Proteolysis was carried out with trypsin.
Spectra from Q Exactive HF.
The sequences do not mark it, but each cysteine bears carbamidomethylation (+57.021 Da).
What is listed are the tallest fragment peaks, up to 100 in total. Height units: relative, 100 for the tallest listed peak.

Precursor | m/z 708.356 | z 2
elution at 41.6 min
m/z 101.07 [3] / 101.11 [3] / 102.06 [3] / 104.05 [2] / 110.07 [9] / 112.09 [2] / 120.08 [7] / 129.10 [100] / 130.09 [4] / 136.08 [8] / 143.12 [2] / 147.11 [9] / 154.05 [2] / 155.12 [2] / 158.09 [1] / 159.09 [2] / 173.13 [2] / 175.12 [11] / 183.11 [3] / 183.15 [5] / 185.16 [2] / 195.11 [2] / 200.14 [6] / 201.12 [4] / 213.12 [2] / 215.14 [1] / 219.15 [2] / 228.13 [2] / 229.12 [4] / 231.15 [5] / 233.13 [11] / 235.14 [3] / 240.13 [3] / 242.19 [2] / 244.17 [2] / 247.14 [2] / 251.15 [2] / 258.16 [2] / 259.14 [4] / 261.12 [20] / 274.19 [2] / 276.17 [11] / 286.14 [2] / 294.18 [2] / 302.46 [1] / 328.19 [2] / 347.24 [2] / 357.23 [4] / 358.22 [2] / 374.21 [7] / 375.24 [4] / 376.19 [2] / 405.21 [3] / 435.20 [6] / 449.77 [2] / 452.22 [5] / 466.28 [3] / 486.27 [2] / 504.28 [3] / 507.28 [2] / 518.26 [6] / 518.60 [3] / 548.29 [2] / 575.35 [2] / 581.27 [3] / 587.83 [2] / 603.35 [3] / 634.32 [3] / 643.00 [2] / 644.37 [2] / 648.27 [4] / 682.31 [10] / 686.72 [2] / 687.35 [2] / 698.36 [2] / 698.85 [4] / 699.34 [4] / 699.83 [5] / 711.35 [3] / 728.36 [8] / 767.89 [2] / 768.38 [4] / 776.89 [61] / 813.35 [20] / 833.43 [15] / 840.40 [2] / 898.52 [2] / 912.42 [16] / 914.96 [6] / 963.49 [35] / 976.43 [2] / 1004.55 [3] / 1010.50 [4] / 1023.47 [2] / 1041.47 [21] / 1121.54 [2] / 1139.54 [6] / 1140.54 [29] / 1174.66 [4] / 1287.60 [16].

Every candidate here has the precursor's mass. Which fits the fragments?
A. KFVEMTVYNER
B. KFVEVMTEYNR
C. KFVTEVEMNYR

The peptide is KFVEVMTEYNR (B).

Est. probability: 99%
Explained peaks: 101.11 -> a1; 102.06 -> Imm-E; 104.05 -> Imm-M; 112.09 -> Imm-R-NH3; 120.08 -> Imm-F; 136.08 -> Imm-Y; 158.09 -> y1-NH3; 175.12 -> y1; 258.16 -> b2-H2O; 259.14 -> b2-NH3; 276.17 -> b2; 328.19 -> int. VEV; 347.24 -> a3; 357.23 -> b3-H2O; 375.24 -> b3; 376.19 -> int. FVE; 435.20 -> y3-NH3; 452.22 -> y3; 486.27 -> b4-H2O; 504.28 -> b4; 575.35 -> a5; 581.27 -> y4; 603.35 -> b5; 682.31 -> y5; 813.35 -> y6; 912.42 -> y7; 1041.47 -> y8; 1140.54 -> y9; 1287.60 -> y10